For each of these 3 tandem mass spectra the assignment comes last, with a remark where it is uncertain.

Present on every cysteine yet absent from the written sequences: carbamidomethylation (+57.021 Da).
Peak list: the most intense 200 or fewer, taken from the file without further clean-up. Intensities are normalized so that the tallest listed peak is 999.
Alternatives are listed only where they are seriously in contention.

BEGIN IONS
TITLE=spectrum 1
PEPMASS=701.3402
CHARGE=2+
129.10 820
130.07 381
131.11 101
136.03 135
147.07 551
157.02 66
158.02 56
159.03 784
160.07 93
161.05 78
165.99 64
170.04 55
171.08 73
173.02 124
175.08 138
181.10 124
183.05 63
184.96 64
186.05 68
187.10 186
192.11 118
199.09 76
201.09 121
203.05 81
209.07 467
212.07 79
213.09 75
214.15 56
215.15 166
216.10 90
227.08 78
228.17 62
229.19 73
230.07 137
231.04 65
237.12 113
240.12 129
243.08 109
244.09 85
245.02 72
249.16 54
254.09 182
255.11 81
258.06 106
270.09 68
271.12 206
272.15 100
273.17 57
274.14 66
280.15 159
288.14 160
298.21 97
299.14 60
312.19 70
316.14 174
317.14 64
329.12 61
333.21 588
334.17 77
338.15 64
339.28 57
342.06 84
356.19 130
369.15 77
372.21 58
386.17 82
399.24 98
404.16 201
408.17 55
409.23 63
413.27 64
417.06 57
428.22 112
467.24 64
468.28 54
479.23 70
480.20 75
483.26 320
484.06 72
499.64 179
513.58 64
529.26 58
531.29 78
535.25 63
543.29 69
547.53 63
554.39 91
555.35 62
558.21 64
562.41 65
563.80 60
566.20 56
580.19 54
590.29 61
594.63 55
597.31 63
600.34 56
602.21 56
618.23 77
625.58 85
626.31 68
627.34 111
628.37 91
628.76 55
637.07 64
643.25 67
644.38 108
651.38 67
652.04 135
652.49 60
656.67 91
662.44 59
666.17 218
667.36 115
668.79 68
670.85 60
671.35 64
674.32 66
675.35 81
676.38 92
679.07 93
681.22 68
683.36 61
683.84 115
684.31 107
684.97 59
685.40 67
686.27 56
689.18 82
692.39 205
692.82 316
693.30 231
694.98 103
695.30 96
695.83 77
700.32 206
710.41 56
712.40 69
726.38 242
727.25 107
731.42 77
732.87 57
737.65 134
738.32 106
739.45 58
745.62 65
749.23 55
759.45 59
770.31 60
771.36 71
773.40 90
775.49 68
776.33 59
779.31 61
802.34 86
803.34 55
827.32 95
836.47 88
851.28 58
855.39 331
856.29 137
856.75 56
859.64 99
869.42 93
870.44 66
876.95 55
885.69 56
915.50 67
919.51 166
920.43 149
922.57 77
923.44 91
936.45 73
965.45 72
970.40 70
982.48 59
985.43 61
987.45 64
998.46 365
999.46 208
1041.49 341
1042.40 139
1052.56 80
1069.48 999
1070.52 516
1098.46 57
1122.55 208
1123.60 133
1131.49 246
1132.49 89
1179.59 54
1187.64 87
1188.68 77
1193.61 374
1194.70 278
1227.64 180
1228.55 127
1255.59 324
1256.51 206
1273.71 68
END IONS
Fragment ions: 147.07 [y1 +K] | 333.21 [y2 +W] | 404.16 [y3 +A] | 676.38 [y5 +EE(me)] | 775.49 [y6 +V] | 919.51 [y8 +SG] | 1131.49 [y10 +PD] | 644.38 [y11++ +R] | 271.12 [b2 +NR] | 483.26 [b4 +PD] | 627.34 [b6 +SG] | 726.38 [b7 +V] | 855.39 [b8 +E] | 998.46 [b9 +E(me)] | 1069.48 [b10 +A] | 1255.59 [b11 +W] | 129.10 [y1-H2O] | 316.14 [y2-NH3] | 529.26 [y4-H2O] | 254.09 [b2-NH3] | 243.08 [a2] | 692.82 [prec-H2O++] | 159.03 [Imm-W] | 484.06 [b4 isotope] | 727.25 [b7 isotope] | 856.29 [b8 isotope] | 999.46 [b9 isotope] | 1070.52 [b10 isotope] | 1132.49 [y10 isotope] | 1256.51 [b11 isotope]
Top candidate: NRPDSGVEE(me)AWK [75%] / NRPDSGVE(me)EAWK [15%]
The site of the modification is ambiguous.

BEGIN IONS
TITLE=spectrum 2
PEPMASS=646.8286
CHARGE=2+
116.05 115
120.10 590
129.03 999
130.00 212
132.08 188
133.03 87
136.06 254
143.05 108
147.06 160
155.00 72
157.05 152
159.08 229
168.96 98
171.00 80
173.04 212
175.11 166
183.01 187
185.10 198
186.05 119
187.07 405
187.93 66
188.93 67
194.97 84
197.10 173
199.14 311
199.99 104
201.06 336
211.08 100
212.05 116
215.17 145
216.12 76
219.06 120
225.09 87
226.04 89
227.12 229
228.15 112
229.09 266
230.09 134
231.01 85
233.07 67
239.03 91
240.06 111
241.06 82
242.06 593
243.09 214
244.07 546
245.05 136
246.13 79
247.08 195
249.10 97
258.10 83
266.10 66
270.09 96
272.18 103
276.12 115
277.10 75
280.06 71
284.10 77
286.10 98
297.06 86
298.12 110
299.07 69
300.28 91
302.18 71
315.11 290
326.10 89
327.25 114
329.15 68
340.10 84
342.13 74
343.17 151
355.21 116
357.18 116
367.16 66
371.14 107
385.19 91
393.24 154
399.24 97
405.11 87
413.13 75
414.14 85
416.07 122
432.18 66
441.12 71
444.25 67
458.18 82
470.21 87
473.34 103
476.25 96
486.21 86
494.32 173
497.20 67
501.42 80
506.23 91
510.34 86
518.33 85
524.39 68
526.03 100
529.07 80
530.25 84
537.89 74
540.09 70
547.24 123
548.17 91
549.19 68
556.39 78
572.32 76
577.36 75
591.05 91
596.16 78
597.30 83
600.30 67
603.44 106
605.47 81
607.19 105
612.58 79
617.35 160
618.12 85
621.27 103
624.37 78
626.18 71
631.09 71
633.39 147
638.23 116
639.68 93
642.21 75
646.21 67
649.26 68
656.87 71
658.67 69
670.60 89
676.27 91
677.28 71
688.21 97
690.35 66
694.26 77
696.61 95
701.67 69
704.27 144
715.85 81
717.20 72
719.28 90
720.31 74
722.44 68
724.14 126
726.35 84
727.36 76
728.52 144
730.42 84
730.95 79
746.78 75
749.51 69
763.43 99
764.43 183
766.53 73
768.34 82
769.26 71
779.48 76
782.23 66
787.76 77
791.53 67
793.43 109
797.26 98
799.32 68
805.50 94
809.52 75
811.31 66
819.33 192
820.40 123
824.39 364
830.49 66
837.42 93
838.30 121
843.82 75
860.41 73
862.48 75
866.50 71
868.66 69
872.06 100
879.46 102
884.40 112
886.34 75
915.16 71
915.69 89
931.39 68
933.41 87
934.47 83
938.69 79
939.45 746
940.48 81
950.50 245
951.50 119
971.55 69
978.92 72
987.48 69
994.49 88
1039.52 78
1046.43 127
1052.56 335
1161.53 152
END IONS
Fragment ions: 132.08 [y1 +I] | 247.08 [y2 +D] | 617.35 [y5 +KEL] | 764.43 [y6 +F] | 950.50 [y7 +W] | 129.03 [b2 +GA] | 244.07 [b3 +D] | 343.17 [b4 +V] | 676.27 [b6 +WF] | 933.41 [b8 +KE] | 1046.43 [b9 +L] | 1161.53 [b10 +D] | 229.09 [y2-H2O] | 600.30 [y5-NH3] | 226.04 [b3-H2O] | 315.11 [a4] | 120.10 [Imm-F] | 159.08 [Imm-W] | 951.50 [y7 isotope]
Top candidate: GADVWFKELDI [99%]
Explained intensity: 19%; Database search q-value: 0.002

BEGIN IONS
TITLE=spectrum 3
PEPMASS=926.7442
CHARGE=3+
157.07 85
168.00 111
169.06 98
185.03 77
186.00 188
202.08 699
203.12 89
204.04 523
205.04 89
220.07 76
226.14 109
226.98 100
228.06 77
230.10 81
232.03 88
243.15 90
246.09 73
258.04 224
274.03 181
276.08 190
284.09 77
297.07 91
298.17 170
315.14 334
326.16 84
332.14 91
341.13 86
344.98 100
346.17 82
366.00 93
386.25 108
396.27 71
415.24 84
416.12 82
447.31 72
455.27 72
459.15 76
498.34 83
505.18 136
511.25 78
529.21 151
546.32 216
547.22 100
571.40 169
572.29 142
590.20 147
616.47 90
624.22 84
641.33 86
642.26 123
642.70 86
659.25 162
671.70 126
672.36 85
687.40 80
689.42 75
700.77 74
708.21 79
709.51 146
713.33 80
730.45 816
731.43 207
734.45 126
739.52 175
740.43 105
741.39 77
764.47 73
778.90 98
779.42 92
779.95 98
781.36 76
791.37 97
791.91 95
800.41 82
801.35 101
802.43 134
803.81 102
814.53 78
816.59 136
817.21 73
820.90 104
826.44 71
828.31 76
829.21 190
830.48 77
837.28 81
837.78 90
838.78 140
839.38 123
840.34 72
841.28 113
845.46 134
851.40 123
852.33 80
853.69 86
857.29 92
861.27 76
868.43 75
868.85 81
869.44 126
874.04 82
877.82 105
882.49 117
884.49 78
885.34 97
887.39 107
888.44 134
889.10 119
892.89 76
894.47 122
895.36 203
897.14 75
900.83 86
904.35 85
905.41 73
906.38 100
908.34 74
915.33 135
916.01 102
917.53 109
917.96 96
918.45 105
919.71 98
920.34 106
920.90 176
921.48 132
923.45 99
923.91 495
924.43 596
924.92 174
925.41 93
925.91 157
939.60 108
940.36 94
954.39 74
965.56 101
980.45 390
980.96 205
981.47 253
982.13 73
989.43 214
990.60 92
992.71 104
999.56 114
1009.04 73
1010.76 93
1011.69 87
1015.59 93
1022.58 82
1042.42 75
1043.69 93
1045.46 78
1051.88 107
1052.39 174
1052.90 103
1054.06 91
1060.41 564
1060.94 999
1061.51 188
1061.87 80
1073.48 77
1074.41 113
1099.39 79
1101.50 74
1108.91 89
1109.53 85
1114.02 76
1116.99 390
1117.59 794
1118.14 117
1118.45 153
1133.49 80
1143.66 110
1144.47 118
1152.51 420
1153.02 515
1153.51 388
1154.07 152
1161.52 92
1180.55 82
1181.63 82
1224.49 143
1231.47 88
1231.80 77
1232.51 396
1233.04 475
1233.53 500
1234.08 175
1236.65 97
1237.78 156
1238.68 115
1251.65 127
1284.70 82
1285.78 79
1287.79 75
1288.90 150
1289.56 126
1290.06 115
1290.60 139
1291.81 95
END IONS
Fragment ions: no ion series assigned
Top candidate: no peptide assigned

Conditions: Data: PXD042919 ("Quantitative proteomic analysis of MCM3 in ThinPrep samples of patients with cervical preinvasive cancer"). Sample source (organism): Homo sapiens. Enzyme: trypsin. Low-resolution MS/MS; allow 0.5 m/z on fragment masses.